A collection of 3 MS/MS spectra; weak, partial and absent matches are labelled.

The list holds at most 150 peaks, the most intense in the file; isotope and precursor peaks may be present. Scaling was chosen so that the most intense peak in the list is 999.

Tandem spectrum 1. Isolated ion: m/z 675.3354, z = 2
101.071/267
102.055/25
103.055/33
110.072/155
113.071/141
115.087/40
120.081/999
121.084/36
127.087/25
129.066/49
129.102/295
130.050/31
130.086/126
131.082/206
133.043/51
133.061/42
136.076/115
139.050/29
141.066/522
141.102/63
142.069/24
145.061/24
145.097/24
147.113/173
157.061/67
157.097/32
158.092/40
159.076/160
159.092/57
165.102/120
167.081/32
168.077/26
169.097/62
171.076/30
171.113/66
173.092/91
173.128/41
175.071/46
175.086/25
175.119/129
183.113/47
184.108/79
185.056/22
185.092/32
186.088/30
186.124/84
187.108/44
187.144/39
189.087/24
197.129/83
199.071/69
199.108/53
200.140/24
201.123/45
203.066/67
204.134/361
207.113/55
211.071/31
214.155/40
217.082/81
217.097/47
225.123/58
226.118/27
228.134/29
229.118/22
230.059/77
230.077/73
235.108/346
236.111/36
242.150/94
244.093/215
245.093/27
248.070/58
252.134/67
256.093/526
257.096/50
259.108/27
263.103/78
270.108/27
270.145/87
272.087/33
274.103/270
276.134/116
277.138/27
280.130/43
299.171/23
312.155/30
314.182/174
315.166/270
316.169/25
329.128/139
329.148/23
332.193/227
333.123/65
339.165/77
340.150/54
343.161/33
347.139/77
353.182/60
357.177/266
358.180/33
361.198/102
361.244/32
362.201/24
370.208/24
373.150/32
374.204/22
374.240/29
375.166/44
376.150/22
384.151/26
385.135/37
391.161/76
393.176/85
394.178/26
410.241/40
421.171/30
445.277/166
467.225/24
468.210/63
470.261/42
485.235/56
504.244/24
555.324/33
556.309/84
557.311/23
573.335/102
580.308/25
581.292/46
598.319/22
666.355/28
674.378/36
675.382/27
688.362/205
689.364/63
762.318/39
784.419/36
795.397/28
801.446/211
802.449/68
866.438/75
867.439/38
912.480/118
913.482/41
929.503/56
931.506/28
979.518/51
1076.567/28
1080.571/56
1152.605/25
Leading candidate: GTDFQLN[Deamidated]QLQGK - very high, 98%
Formula: C58H92N16O21
Backbone bonds with an ion: 10 of 11
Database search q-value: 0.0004
Fragment matches:
- 147.113: y1
- 204.134: y2
- 332.193: y3
- 445.277: y4
- 573.335: y5
- 688.362: y6
- 801.446: y7
- 929.503: y8
- 1076.567: y9
- 159.076: b2
- 274.103: b3
- 421.171: b4
- 129.102: y1-H2O
- 130.086: y1-NH3
- 186.124: y2-H2O
- 187.108: y2-NH3
- 314.182: y3-H2O
- 315.166: y3-NH3
- 556.309: y5-NH3
- 784.419: y7-NH3
- 912.480: y8-NH3
- 141.066: b2-H2O
- 256.093: b3-H2O
- 131.082: a2
- 393.176: a4
- 158.092: QG-CO internal
- 186.088: QG internal
- 189.087: TD-CO internal
- 199.071: TD-H2O internal
- 201.123: LN[Deamidated]-CO internal
- 214.155: QL-CO internal
- 217.082: TD internal
- 229.118: LN[Deamidated] internal
- 235.108: DF-CO internal
- 242.150: QL internal
- 244.093: N[Deamidated]Q internal
- 263.103: DF internal
- 276.134: FQ internal
- 299.171: LQG internal
- 357.177: QLN[Deamidated] internal
- 370.208: QLQ internal
- 391.161: DFQ internal
- 470.261: LN[Deamidated]QL internal
- 485.235: QLN[Deamidated]Q internal
- 504.244: DFQL internal
- 101.071: Q immonium
- 120.081: F immonium
- 121.084: F immonium 13C
- 142.069: b2-H2O 13C
- 236.111: DF-CO internal 13C
- 257.096: b3-H2O 13C
- 277.138: FQ internal 13C
- 316.169: y3-NH3 13C
- 358.180: QLN[Deamidated] internal 13C
- 394.178: a4 13C
- 557.311: y5-NH3 13C
- 689.364: y6 13C
- 802.449: y7 13C
- 913.482: y8-NH3 13C

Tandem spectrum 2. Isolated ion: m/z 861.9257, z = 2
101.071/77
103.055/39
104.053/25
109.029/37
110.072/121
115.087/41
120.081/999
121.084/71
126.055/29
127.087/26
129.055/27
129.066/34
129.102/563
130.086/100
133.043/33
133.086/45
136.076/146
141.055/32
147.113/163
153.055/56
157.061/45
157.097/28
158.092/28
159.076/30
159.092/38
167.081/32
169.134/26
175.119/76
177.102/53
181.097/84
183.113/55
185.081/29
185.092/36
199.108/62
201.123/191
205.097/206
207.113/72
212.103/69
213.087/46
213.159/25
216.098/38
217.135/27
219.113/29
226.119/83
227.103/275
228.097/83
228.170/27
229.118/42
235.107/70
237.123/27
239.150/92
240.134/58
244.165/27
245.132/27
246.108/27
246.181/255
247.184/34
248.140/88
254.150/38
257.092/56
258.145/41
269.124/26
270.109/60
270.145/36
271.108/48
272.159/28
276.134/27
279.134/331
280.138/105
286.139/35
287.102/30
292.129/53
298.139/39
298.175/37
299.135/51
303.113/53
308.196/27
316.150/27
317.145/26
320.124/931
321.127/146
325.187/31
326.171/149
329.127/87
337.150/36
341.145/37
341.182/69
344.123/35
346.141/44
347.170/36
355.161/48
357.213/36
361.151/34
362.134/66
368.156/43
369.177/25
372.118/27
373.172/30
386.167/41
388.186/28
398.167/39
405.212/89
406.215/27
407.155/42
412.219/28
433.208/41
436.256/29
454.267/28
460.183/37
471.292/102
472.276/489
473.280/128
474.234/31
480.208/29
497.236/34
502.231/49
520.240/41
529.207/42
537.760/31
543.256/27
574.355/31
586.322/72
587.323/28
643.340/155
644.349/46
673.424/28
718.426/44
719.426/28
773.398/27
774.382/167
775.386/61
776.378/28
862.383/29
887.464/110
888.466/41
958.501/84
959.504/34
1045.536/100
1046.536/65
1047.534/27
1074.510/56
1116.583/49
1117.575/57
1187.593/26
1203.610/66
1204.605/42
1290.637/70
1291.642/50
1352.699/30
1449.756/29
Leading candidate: FGDLSSASAIMGNPQ[Deamidated]VK - high, 95%
Formula: C74H119N19O26S
Backbone bonds with an ion: 13 of 16
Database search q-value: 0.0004
Protein: Hemoglobin subunit beta-2 (P11517)
Protein positions: 46-62
Fragment matches:
- 147.113: y1
- 246.181: y2
- 472.276: y4
- 586.322: y5
- 643.340: y6
- 774.382: y7
- 887.464: y8
- 958.501: y9
- 1045.536: y10
- 1203.610: y12
- 1290.637: y13
- 205.097: b2
- 320.124: b3
- 433.208: b4
- 520.240: b5
- 129.102: y1-H2O
- 130.086: y1-NH3
- 228.170: y2-H2O
- 357.213: y3-H2O
- 454.267: y4-H2O
- 502.231: b5-H2O
- 177.102: a2
- 292.129: a3
- 405.212: a4
- 159.076: SA internal
- 183.113: LS-H2O internal
- 199.108: PQ[Deamidated]-CO internal
- 201.123: LS internal
- 212.103: NP internal
- 217.135: IM-CO internal
- 227.103: PQ[Deamidated] internal
- 228.097: SSA-H2O internal
- 229.118: DL internal
- 245.132: IM internal
- 246.108: SSA internal
- 254.150: SAI-H2O internal
- 269.124: GNP internal
- 272.159: SAI internal
- 286.139: GDL internal
- 298.139: DLS-H2O internal
- 303.113: MGN internal
- 316.150: DLS internal
- 317.145: SASA internal
- 326.171: PQ[Deamidated]V internal
- 341.145: NPQ[Deamidated] internal
- 373.172: GDLS internal
- 398.167: GNPQ[Deamidated] internal
- 104.053: M immonium
- 120.081: F immonium
- 121.084: F immonium 13C
- 247.184: y2 13C
- 321.127: b3 13C
- 406.215: a4 13C
- 473.280: y4 13C
- 587.323: y5 13C
- 644.349: y6 13C
- 775.386: y7 13C
- 888.466: y8 13C
- 959.504: y9 13C
- 1046.536: y10 13C
- 1047.534: y10 13C2
- 1204.605: y12 13C
- 1291.642: y13 13C

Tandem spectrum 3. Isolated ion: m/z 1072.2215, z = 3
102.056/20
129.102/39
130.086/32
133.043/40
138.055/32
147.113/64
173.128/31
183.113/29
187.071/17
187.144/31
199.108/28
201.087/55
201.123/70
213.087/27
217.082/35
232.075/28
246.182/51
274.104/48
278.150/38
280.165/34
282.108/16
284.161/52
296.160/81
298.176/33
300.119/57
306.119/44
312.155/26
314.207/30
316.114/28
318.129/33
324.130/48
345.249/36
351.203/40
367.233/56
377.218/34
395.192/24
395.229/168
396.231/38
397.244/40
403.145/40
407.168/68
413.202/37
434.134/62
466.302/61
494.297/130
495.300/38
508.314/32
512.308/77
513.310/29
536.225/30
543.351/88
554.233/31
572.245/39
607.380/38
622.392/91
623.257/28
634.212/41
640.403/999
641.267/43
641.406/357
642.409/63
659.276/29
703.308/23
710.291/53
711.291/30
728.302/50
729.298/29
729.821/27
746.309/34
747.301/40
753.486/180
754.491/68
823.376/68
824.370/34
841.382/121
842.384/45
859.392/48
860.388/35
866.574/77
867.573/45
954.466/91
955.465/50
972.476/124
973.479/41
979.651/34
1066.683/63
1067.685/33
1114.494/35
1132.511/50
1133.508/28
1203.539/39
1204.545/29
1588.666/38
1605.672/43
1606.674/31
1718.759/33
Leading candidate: [Carbamidomethyl]-EHTFSSLLC[Carbamidomethyl]ASDAELSETLSLLLPPTVVK - moderate, 80%
Fragment matches:
- 147.113: y1
- 246.182: y2
- 345.249: y3
- 173.128: y3^2+
- 543.351: y5
- 640.403: y6
- 753.486: y7
- 866.574: y8
- 979.651: y9
- 1066.683: y10
- 187.071: b1
- 324.130: b2
- 572.245: b4
- 659.276: b5
- 746.309: b6
- 859.392: b7
- 972.476: b8
- 1132.511: b9
- 1203.539: b10
- 703.308: b12^2+
- 1605.672: b14
- 1718.759: b15
- 129.102: y1-H2O
- 130.086: y1-NH3
- 622.392: y6-H2O
- 306.119: b2-H2O
- 407.168: b3-H2O
- 554.233: b4-H2O
- 641.267: b5-H2O
- 728.302: b6-H2O
- 841.382: b7-H2O
- 954.466: b8-H2O
- 1114.494: b9-H2O
- 729.821: b13-H2O^2+
- 183.113: SL-H2O internal
- 199.108: PT internal
- 201.087: AE internal
- 201.123: SL internal
- 217.082: SE internal
- 232.075: C[Carbamidomethyl]A internal
- 274.104: ASD internal
- 278.150: PPT-H2O internal
- 280.165: PTV-H2O internal
- 296.160: PPT internal
- 298.176: PTV internal
- 300.119: SET-H2O internal
- 314.207: SLL internal
- 316.114: DAE internal
- 318.129: SET internal
- 395.229: PPTV internal
- 397.244: PTVV internal
- 403.145: SDAE internal
- 434.134: C[Carbamidomethyl]ASD internal
- 494.297: PPTVV internal
- 102.056: E immonium
- 133.043: C(cam) immonium
- 396.231: PPTV internal 13C
- 495.300: PPTVV internal 13C
- 641.406: y6 13C
- 642.409: y6 13C2
- 729.298: b6-H2O 13C
- 754.491: y7 13C
- 842.384: b7-H2O 13C
- 860.388: b7 13C
- 867.573: y8 13C
- 955.465: b8-H2O 13C
- 973.479: b8 13C
- 1067.685: y10 13C
- 1133.508: b9 13C
- 1204.545: b10 13C
- 1606.674: b14 13C

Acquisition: The sample originates from Rattus norvegicus. Experimental condition: method: nanoLC-MS/MS, data-dependent acquisition, label-free. Digested with trypsin.